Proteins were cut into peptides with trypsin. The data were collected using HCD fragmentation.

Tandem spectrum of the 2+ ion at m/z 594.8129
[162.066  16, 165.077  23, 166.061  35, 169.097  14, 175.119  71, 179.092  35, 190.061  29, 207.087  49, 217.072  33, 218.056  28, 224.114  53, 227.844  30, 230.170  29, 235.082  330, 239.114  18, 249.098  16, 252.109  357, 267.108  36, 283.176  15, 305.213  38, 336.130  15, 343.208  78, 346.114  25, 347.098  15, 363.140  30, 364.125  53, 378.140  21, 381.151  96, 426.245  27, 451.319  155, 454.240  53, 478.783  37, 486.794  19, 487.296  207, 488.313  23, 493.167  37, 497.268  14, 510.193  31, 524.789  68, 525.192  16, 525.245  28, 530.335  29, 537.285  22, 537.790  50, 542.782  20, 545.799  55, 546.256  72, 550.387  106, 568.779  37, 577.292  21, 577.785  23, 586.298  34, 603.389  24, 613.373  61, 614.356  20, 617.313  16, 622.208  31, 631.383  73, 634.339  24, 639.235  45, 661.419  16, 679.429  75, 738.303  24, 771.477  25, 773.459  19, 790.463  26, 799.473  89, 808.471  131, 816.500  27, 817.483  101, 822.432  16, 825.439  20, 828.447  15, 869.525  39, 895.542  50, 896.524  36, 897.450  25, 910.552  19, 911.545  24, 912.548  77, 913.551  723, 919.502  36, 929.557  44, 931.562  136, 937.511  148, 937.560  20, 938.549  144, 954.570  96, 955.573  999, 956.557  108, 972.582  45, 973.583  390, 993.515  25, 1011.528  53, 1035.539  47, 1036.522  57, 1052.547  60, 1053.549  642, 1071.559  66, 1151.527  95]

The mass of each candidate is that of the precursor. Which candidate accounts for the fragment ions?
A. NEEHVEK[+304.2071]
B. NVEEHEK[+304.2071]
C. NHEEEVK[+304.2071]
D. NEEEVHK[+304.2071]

Answer: C, NHEEEVK[+304.2071]. Per candidate, the matched b and y ions number 6 for A, 3 for B, 11 for C and 4 for D.

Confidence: 99%
Assigned peaks: 224.114 = a2, 235.082 = b2-NH3, 252.109 = b2, 305.213 = tag ion, 363.140 = b3-H2O, 364.125 = b3-NH3, 381.151 = b3, 451.319 = y1, 493.167 = b4-NH3, 510.193 = b4, 525.192 = internal HEEE, 537.790 = y6^2+, 550.387 = y2, 586.298 = p-NH3^2+, 622.208 = b5-NH3, 639.235 = b5, 661.419 = y3-H2O, 679.429 = y3, 738.303 = b6, 790.463 = y4-H2O, 808.471 = y4, 919.502 = y5-H2O, 937.511 = y5